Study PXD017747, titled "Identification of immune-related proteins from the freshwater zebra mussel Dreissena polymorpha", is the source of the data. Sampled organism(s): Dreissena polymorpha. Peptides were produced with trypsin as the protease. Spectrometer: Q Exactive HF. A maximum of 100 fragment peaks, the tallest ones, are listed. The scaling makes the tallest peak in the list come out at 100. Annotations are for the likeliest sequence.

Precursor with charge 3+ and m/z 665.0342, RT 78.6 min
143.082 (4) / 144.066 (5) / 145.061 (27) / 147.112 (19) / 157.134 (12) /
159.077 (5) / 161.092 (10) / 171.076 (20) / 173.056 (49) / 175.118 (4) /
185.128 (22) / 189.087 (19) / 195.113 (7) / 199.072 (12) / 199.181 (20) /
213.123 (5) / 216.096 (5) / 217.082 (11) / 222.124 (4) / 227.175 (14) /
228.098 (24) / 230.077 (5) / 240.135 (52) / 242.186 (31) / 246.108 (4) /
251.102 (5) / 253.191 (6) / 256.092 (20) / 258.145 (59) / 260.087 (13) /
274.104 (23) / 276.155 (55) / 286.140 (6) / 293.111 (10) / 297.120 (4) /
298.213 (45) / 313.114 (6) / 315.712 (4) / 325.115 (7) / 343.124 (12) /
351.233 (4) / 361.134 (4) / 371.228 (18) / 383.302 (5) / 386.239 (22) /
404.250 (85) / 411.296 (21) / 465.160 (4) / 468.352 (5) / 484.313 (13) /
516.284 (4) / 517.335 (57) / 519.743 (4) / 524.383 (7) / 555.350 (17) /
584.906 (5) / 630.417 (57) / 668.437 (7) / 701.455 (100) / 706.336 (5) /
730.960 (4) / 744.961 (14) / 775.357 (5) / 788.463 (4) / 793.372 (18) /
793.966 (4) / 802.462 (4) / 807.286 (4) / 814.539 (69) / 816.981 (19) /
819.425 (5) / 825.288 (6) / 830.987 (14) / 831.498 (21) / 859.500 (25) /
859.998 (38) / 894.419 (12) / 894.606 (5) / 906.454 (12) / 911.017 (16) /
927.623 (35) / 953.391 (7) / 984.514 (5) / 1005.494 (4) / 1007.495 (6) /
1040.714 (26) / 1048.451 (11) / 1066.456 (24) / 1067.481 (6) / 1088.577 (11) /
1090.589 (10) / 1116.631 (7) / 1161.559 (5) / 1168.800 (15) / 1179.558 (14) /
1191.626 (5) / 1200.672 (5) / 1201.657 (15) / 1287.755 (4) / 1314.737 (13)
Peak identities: 147.112 [y_1], 276.155 [y_2], 404.250 [y_3], 517.335 [y_4], 630.417 [y_5], 315.712 [y_5 2+], 701.455 [y_6], 351.233 [y_6 2+], 814.539 [y_7], 927.623 [y_8], 1040.714 [y_9], 1168.800 [y_10], 584.906 [y_10 2+], 730.960 [y_12 2+], 788.463 [y_13 2+], 816.981 [y_14 2+], 911.017 [y_16 2+], 173.056 [b_2], 274.104 [b_3], 361.134 [b_4], 825.288 [b_8], 953.391 [b_9], 1066.456 [b_10], 1179.558 [b_11], 258.145 [y_2-H2O], 386.239 [y_3-H2O], 256.092 [b_3-H2O], 343.124 [b_4-H2O], 807.286 [b_8-H2O], 1048.451 [b_10-H2O], 145.061 [a_2], 246.108 [a_3], 157.134 [internal LA-CO], 161.092 [internal TS-CO], 171.076 [internal TS-H2O], 185.128 [internal LA], 189.087 [internal TS], 199.072 [internal DT-H2O], 199.181 [internal LL-CO], 217.082 [internal DT], 227.175 [internal LL], 242.186 [internal KL], 260.087 [internal SGD], 293.111 [internal YE], 298.213 [internal LLA], 371.228 [internal EKL], 411.296 [internal LLLA], 465.160 [internal GDYE], 468.352 [internal KLLL], 484.313 [internal EKLL]
Rank 1: GDTSGDYEKLLLALIKEK [99%]
Calculated monoisotopic mass: 1992.0779 Da
Matched intensity: 71%
Bonds covered: 15 of 17
Protein: Annexin (DPMN_098065, A0A9D4R6A9)